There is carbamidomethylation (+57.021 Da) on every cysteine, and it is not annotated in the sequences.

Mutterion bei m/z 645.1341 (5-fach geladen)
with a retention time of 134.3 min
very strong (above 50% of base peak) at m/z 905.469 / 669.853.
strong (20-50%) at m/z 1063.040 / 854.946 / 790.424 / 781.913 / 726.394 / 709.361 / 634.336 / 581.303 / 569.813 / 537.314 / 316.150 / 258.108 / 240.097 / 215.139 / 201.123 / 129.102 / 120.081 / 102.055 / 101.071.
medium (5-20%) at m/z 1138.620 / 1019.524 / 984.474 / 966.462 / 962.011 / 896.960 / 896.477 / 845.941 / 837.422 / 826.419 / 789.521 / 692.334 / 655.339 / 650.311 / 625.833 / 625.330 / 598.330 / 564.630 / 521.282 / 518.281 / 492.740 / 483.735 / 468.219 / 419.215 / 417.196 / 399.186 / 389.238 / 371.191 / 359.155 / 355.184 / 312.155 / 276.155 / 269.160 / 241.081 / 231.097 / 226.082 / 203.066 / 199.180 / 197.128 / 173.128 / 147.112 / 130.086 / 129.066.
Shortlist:
1. ENKNLQQEISDLTEQIAEGGKQIHELEK	0.99
Mods: none
Formula: C136H225N39O51
Calculated monoisotopic mass: 3220.6212 Da
Error: +4.0 ppm
Matched intensity: 86%
Cleavages seen: 17 of 27
Protein match: Myosin-8 (MYH8, P13535)
Residues: 1504-1531
Observed mass: 3220.634 Da
Peak assignments: 101.071 = imm Q | 102.055 = a1 | 129.102 = y1-H2O | 130.086 = y1-NH3 | 147.112 = y1 | 173.128 = internal IS-CO | 197.128 = internal LT-H2O | 201.123 = internal IS | 203.066 = internal SD | 215.139 = internal LT | 226.082 = b2-H2O | 231.097 = internal TE | 240.097 = internal QE-H2O | 258.108 = internal QE | 276.155 = y2 | 316.150 = internal ISD | 355.184 = b6-H2O 2+ | 359.155 = internal TEQ | 371.191 = internal QEI | 389.238 = y3 | 417.196 = internal SDLT | 419.215 = b7-H2O 2+ | 468.219 = b4-H2O | 483.735 = b8-H2O 2+ | 492.740 = b8 2+ | 518.281 = y4 | 569.813 = y10 2+ | 581.303 = b5-H2O | 625.330 = y11-H2O 2+ | 625.833 = y11-H2O 2+ isotope | 634.336 = y11 2+ | 650.311 = b11 2+ | 655.339 = y5 | 669.853 = y12 2+ | 709.361 = b6-H2O | 726.394 = y13 2+ | 781.913 = y14-NH3 2+ | 790.424 = y14 2+ | 837.422 = b7-H2O | 845.941 = y15-H2O 2+ | 854.946 = y15 2+ | 896.477 = y7 | 896.960 = y16-NH3 2+ | 905.469 = y16 2+ | 962.011 = y17 2+ | 966.462 = b8-H2O | 984.474 = b8 | 1019.524 = y18 2+ | 1063.040 = y19 2+ | 1138.620 = y10

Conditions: Origin (species): Homo sapiens. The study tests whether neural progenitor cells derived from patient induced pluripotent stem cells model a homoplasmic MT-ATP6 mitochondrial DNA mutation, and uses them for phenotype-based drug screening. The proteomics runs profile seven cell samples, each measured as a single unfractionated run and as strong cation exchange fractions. Proteins were digested with trypsin. Precursor fragmentation: HCD.